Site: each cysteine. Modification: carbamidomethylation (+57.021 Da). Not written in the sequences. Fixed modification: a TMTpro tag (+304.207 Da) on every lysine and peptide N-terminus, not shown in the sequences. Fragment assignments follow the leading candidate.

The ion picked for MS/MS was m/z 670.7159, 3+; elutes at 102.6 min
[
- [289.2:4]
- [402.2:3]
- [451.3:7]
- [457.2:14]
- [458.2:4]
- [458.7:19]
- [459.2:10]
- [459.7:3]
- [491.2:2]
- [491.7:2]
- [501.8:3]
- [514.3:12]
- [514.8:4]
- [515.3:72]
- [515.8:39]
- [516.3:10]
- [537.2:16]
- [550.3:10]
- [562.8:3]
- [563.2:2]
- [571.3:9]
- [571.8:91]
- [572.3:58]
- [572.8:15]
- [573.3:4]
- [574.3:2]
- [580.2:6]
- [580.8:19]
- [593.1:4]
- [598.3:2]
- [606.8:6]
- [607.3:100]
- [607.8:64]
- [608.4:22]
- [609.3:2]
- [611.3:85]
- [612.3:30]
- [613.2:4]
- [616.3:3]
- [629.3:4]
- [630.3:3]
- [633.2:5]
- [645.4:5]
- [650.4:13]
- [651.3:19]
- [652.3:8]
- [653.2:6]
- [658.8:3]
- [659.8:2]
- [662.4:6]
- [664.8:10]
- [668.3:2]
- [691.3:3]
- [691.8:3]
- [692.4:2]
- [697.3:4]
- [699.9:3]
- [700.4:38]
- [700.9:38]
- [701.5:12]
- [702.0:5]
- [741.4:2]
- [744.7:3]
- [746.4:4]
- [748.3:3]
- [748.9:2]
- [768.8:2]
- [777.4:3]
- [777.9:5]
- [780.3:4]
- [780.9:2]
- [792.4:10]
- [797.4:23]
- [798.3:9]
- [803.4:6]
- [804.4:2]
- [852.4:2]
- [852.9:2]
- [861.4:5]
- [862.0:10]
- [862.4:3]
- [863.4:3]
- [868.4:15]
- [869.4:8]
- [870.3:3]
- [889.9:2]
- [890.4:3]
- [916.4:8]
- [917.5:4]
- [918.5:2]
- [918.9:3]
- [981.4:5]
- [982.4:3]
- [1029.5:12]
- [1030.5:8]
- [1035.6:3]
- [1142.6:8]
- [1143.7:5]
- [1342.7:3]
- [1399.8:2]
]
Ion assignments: 289.2 (y3), 457.2 (y5), 514.3 (y6), 611.3 (y7), 668.3 (y8), 797.4 (y9), 868.4 (y10), 491.2 (y11++), 803.4 (b6), 916.4 (b7), 458.7 (b7++), 1029.5 (b8), 515.3 (b8++), 1142.6 (b9), 571.8 (b9++), 607.3 (b10++), 1342.7 (b11), 1399.8 (b12), 700.9 (b12++), 862.0 (b16++), 889.9 (b17++), 650.4 (y8-H2O), 651.3 (y8-NH3), 664.8 (parent-H2O+++), 458.2 (y5 M+1), 612.3 (y7 M+1), 652.3 (y8-NH3 M+1), 798.3 (y9 M+1), 804.4 (b6 M+1), 869.4 (y10 M+1), 917.5 (b7 M+1), 1030.5 (b8 M+1), 1143.7 (b9 M+1)
Match: AGGALELLLAEGPGPAGGR, probability 0.99
Modified residues: only the fixed ones
Calculated mass: 2009.1230 Da
Precursor mass error: +1.4 ppm
Backbone bonds with an ion: 11 of 18
Protein match: Meteorin, glial cell differentiation regulator (METRN, A0A5F8ADB0)
Position in protein: 148-166
Protein's organism: Macaca mulatta

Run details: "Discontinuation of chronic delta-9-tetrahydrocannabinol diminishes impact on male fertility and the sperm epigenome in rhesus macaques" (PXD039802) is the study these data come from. Taxon: Macaca mulatta. Sample details: run type: fraction series; material: seminal fluid; mixed conditions: pre-THC, moderate THC, heavy THC and post-discontinuation samples plus pooled reference. The peptides result from digestion with trypsin. Which instrument? Orbitrap Fusion. MS2 resolution: low (0.5 m/z tolerance).